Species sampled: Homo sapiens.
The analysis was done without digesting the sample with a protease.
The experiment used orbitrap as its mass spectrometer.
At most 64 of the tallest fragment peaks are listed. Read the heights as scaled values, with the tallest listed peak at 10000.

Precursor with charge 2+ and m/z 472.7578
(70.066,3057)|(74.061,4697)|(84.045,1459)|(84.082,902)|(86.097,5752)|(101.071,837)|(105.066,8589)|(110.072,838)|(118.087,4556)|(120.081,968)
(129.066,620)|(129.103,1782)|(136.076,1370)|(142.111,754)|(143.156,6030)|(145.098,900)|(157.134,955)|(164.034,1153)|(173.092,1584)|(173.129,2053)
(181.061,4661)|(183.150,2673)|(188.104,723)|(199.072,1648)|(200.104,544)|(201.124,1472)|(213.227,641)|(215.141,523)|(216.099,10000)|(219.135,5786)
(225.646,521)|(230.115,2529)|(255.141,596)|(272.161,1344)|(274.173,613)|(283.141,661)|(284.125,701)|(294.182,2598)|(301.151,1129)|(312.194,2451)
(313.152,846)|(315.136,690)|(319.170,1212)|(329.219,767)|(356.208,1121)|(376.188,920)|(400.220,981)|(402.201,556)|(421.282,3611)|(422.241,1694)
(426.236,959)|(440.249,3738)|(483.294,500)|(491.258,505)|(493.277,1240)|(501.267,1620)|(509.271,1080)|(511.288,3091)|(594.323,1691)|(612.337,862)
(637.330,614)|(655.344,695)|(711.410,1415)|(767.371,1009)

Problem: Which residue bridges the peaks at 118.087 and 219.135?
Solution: For a gap of 101.048, the match is threonine (T), with residue mass 101.048.

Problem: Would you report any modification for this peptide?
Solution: No, there is none to report.

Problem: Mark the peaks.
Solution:
| m/z | ion |
|---|---|
| 118.09 | y1 +V |
| 219.14 | y2 +T |
| 216.10 | b2 +SQ |
| 313.15 | b3 +P |
| 426.24 | b4 +L |
| 655.34 | b6 +TQ |
| 201.12 | y2-H2O |
| 272.16 | y3-H2O |
| 400.22 | y4-H2O |
| 501.27 | y5-H2O |
| 711.41 | y7-H2O |
| 199.07 | b2-NH3 |
| 509.27 | b5-H2O |
| 637.33 | b6-H2O |
| 188.10 | a2 |
| 283.14 | internal TQA-H2O |
| 294.18 | internal PLT-H2O |
| 301.15 | internal TQA |
| 312.19 | internal PLT |
| 402.20 | internal TQAT |
| 440.25 | internal QPLT |
| 511.29 | internal PLTQA |
| 612.34 | internal PLTQAT |
| 70.07 | imm(P) |
| 74.06 | imm(T) |
| 84.05 | imm(Q-NH3) |
| 86.10 | imm(L/I) |
| 101.07 | imm(Q) |

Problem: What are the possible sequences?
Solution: SQPLTQATV [0.99]